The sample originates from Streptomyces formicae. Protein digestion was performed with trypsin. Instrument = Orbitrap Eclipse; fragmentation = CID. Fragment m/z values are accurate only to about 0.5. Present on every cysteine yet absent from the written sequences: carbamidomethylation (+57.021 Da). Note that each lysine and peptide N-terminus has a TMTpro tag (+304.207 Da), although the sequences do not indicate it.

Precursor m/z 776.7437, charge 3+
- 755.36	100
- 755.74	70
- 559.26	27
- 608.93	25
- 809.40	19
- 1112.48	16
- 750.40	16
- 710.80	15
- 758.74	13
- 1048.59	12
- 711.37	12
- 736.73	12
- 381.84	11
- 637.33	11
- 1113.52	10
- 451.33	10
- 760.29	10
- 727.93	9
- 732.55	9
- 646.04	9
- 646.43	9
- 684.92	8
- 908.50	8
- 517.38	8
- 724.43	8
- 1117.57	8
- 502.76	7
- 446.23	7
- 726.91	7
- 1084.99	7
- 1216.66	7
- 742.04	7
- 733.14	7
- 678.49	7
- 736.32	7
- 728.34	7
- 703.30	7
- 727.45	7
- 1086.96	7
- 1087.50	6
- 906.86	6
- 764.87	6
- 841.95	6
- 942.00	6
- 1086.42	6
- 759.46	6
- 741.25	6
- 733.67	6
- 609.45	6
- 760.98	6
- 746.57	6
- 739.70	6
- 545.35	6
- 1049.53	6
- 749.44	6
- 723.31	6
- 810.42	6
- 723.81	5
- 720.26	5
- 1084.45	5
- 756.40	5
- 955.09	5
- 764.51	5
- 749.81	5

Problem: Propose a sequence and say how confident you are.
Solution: RDADELLVGM(+15.99)VYEAIASR
Conf.: 99%
Other candidates: none in contention

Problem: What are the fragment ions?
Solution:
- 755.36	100 unassigned
- 755.74	70 unassigned
- 559.26	27 b2-NH3 or b7(2+)
- 608.93	25 b8(2+)
- 809.40	19 y7
- 1112.48	16 y10
- 750.40	16 unassigned
- 710.80	15 unassigned
- 758.74	13 unassigned
- 1048.59	12 unassigned
- 711.37	12 unassigned
- 736.73	12 unassigned
- 381.84	11 b4(2+)
- 637.33	11 b9(2+)
- 1113.52	10 y10+i
- 451.33	10 unassigned
- 760.29	10 b11(2+)
- 727.93	9 unassigned
- 732.55	9 unassigned
- 646.04	9 unassigned
- 646.43	9 y6
- 684.92	8 unassigned
- 908.50	8 y8
- 517.38	8 y5
- 724.43	8 unassigned
- 1117.57	8 b7
- 502.76	7 unassigned
- 446.23	7 unassigned
- 726.91	7 unassigned
- 1084.99	7 unassigned
- 1216.66	7 b8
- 742.04	7 unassigned
- 733.14	7 unassigned
- 678.49	7 unassigned
- 736.32	7 unassigned
- 728.34	7 unassigned
- 703.30	7 unassigned
- 727.45	7 unassigned
- 1086.96	7 unassigned
- 1087.50	6 unassigned
- 906.86	6 unassigned
- 764.87	6 unassigned
- 841.95	6 unassigned
- 942.00	6 b14(2+)
- 1086.42	6 unassigned
- 759.46	6 unassigned
- 741.25	6 unassigned
- 733.67	6 unassigned
- 609.45	6 unassigned
- 760.98	6 unassigned
- 746.57	6 unassigned
- 739.70	6 unassigned
- 545.35	6 unassigned
- 1049.53	6 unassigned
- 749.44	6 unassigned
- 723.31	6 unassigned
- 810.42	6 y7+i
- 723.81	5 unassigned
- 720.26	5 unassigned
- 1084.45	5 unassigned
- 756.40	5 unassigned
- 955.09	5 unassigned
- 764.51	5 unassigned
- 749.81	5 unassigned

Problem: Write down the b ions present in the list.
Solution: b4, b7, b8, b9, b11 and b14.

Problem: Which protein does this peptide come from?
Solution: UDP-N-acetylglucosamine--N-acetylmuramyl-(pentapeptide) pyrophosphoryl-undecaprenol N-acetylglucosamine transferase (murG, A0A291Q647), residues 344 to 361.

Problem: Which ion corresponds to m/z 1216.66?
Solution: The ion b8 gives the peak at m/z 1216.66; it corresponds to the first 8 residues (RDADELLV), charge 1+.

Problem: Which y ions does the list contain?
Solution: y5, y6, y7, y8 and y10.